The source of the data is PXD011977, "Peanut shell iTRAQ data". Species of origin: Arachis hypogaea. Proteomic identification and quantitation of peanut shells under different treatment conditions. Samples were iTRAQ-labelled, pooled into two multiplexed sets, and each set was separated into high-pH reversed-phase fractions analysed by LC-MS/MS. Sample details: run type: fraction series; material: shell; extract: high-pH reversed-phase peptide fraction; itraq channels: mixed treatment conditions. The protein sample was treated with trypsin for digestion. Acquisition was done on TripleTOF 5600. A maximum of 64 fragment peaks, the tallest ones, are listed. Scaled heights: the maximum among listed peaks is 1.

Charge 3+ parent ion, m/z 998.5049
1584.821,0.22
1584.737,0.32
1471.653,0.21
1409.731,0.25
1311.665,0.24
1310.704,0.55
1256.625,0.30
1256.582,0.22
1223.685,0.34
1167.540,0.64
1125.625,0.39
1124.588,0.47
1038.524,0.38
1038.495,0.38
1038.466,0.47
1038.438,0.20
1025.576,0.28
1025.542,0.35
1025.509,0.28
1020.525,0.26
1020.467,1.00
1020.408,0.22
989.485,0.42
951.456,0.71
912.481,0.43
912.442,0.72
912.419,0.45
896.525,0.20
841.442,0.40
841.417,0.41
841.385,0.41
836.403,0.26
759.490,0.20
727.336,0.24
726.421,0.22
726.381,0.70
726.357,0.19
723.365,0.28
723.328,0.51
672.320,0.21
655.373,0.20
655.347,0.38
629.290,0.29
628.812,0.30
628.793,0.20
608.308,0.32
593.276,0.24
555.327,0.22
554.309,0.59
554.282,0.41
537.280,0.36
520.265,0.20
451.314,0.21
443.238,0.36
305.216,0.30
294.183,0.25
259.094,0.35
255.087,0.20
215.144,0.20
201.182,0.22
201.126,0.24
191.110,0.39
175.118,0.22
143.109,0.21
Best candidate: (itraq8)-STDDLN(deam)SFASQLVSVVLADATPAGGPR (95%)
Modifications: an iTRAQ 8-plex tag on the N-terminus and deamidation on N6; Formula: C122[13C]7H209N34[15N]O46; Monoisotopic mass: 2992.5296 Da; Error: -12.3 ppm; Intensity explained: 38%; Backbone bonds with an ion: 14 of 26; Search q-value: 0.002; Protein: Protein kinase domain-containing protein (Ahy_A07g034302, A0A445CBV1); Residues the ladder does not order: S1-D3, D4-N6, F8-A9, S10-V13, P22-P26
Fragment annotation:
y(1) 175.118
y(6) 554.309
y(7) 655.347
y(8) 726.381
y(9) 841.417
y(10) 912.442
y(11) 1025.542
y(12) 1124.588
y(13) 1223.685
y(14) 1310.704
b(3) 608.308
b(6) 951.456
b(7) 1038.495
b(9) 1256.582
y(6)-NH3 537.280
b(7)-H2O 1020.467
b(8)-H2O 1167.540